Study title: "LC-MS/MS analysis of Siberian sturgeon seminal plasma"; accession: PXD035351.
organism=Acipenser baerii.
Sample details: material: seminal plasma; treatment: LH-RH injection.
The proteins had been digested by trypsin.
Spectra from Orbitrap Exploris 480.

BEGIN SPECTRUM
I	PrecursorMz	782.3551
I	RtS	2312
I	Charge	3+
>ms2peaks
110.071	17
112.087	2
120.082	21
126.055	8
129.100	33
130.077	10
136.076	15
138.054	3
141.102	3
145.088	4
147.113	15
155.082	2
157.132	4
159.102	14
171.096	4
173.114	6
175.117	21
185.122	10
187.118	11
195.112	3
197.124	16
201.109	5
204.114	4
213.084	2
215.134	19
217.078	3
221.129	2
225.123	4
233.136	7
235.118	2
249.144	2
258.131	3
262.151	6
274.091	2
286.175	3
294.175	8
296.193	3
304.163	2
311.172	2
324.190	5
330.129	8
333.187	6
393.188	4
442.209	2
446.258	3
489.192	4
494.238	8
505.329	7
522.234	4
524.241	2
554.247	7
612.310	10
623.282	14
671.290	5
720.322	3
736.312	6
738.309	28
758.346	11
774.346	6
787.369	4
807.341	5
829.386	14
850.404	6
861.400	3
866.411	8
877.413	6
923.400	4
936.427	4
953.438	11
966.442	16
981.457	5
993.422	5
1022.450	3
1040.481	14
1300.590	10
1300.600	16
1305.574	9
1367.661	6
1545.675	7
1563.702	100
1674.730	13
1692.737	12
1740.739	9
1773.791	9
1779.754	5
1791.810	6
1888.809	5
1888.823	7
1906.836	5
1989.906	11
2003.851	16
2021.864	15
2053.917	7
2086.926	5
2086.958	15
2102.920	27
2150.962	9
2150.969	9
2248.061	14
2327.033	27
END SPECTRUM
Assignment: PPPPM[Oxidation]DKEHPYYQNISMER (80%); PPPP[Oxidation]MDKEHPYYQNISMER (10%); PPP[Oxidation]PMDKEHPYYQNISMER (5%)
The doubt is over which residue is modified.
Observed mass: 2344.043 Da
Peak assignments (best match): y1 175.117; y2 304.163; y4 522.234; y7 877.413; y8 1040.481; y10 1300.600; y16 2053.917; y17 2150.962; y18 2248.061; b2 195.112; b11 1305.574; y14-H2O 1791.810; y16-CH4SO 1989.906; y17-CH4SO 2086.958; b14-H2O 1692.737; imm H 110.071; imm R-NH3 112.087; imm Y 136.076